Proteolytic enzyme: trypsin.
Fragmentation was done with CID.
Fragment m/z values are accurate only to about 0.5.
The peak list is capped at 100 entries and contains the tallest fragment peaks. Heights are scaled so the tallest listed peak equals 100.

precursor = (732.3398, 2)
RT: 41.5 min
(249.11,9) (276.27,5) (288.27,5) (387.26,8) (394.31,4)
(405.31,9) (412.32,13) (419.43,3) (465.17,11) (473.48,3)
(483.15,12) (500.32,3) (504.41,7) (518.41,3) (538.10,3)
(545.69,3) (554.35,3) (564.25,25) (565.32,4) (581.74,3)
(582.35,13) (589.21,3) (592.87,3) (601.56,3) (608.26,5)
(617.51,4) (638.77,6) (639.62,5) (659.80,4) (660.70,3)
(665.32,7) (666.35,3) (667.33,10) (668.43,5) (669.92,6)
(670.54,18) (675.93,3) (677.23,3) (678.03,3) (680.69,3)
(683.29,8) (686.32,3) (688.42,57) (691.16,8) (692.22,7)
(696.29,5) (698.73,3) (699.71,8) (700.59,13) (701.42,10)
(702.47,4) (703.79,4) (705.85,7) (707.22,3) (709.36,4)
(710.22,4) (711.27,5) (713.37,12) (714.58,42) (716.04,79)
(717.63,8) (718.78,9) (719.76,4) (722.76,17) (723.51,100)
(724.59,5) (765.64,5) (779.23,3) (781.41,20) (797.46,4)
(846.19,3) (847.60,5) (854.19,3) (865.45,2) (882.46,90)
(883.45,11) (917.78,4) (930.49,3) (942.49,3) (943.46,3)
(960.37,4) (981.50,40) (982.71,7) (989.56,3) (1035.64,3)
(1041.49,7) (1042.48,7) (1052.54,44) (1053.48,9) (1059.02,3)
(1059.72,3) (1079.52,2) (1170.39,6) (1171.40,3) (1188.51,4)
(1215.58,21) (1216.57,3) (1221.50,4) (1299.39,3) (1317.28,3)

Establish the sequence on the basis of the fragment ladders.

The neutral mass of the precursor (m/z 732.3398, 2+) is 1462.665 Da.

Here is the y series, read from the C-terminus and starting from water plus a proton (19.018):
y2 276.27: +257.25 = possibly A + W, or E + K/Q, or R + T
y3 405.31: +129.04 = E
y4 504.41: +99.10 = V
y5 667.33: +162.92 = Y
y6 781.41: +114.08 = N
y7 882.46: +101.05 = T
y8 981.50: +99.04 = V
y9 1052.54: +71.04 = A
y10 1215.58: +163.04 = Y
From the final y ion to the full peptide (MH+): 248.09 = possibly F + T, or M(+15.99) + T

For the b series, read from the N-terminus and start from a proton (1.007):
b2 249.11: +248.10 = possibly F + T, or M(+15.99) + T
b3 412.32: +163.21 = Y
b4 483.15: +70.83 = A
b5 582.35: +99.20 = V
b6 683.29: +100.94 = T
b7 797.46: +114.17 = N
b8 960.37: +162.91 = Y
b10 1188.51: +228.14 = possibly D + L/I, or E + V, or M + P, or N + N
Interval from the last b ion to the full peptide (MH+ less H2O): 257.15 = possibly A + W, or E + K/Q, or R + T

So far the sequence reads [248.10 Da]YAVTNYVE[257.25 Da], with masses in place of the unread parts.

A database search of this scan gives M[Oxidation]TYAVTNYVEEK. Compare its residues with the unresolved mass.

248.10: M[Oxidation]T, 248.083 by calculation
257.25: EK, 257.138 by calculation
Total: 1462.665 Da calculated, 1462.665 Da from the precursor.

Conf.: 99%
What each peak is: b2 = 249.11; y2 = 276.27; y3-H2O = 387.26; y3 = 405.31; b3 = 412.32; b4-H2O = 465.17; b4 = 483.15; y4 = 504.41; a5 = 554.35; b5-H2O = 564.25; b5-H2O isotope = 565.32; b5 = 582.35; b6-H2O = 665.32; b6-H2O isotope = 666.35; y5 = 667.33; y5 isotope = 668.43; b6 = 683.29; parent-H2O^2 = 723.51; y6 = 781.41; b7 = 797.46; y7-NH3 = 865.45; y7 = 882.46; y7 isotope = 883.45; b8-H2O = 942.49; b8-NH3 = 943.46; b8 = 960.37; y8 = 981.50; b9-H2O = 1041.49; b9-NH3 = 1042.48; y9 = 1052.54; y9 isotope = 1053.48; b10 = 1188.51; y10 = 1215.58; y10 isotope = 1216.57